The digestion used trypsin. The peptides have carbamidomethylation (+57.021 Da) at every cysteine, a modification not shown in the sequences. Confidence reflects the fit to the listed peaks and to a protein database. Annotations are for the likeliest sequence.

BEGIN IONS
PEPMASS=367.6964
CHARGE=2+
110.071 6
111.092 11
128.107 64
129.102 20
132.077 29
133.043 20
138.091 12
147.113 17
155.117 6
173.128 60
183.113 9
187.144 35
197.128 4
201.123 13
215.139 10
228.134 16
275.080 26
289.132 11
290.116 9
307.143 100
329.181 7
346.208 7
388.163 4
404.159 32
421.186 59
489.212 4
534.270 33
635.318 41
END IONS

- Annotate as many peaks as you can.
  147.11 y1+ | 307.14 y2+ | 534.27 y5+ | 201.12 b2+ | 329.18 b4+ | 129.10 y1-H2O+ | 289.13 y2-H2O+ | 290.12 y2-NH3+ | 183.11 b2-H2O+ | 173.13 a2+ | 228.13 AGV internal | 388.16 AGVC internal | 133.04 imm C(cam)

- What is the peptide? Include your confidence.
  SLAGVCK
P(correct): 95%

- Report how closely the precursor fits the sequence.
  The computed m/z is 367.6969; the error is therefore -1.4 ppm.